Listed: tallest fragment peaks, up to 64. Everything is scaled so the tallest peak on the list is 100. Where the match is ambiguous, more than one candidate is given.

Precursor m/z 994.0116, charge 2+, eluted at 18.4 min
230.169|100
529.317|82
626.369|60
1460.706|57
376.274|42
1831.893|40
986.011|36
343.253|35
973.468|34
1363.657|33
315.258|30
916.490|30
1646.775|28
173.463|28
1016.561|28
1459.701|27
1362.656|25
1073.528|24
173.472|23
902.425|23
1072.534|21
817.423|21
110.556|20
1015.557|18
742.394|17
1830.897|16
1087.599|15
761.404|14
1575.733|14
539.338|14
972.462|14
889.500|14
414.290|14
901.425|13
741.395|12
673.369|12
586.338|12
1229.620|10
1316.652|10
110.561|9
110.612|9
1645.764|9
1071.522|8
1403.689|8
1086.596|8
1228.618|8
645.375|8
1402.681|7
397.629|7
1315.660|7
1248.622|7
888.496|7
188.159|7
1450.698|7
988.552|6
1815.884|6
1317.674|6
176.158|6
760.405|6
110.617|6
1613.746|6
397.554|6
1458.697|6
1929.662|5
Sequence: (tmt)-IADGSSGVVAC(cam)DSYK(tmt), firm
Modified residues: a TMT 6/10/11-plex tag on the N-terminus, carbamidomethylation on C11 and a TMT 6/10/11-plex tag on K15
Theoretical neutral mass: 1986.0134 Da
Precursor error: -2.4 ppm
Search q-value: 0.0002
Measured neutral mass: 1986.009 Da
Ions assigned: 230.169: whole tag, 315.258: a1, 343.253: b1, 376.274: y1, 414.290: b2, 529.317: b3, 539.338: y2, 586.338: b4, 626.369: y3, 645.375: a5, 673.369: b5, 741.395: y4, 742.394: b6-18, 760.405: b6, 817.423: b7, 888.496: a8, 901.425: y5, 916.490: b8, 972.462: y6, 1015.557: b9, 1071.522: y7, 1086.596: b10, 1228.618: b11-18, 1229.620: b11-18+i, 1458.697: y12

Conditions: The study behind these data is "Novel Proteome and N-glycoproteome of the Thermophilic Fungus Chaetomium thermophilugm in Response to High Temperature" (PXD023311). Organism(s): Thermochaetoides thermophila. Experimental condition: strain: CGMCC 3.17990; material: mycelium; medium: CCM medium; time: 3 days growth; temperature: 30, 50 and 55 °C mixed in one TMT set; fraction: 14. Cleaved with trypsin. Acquisition details: instrument Q Exactive Plus, fragmentation HCD.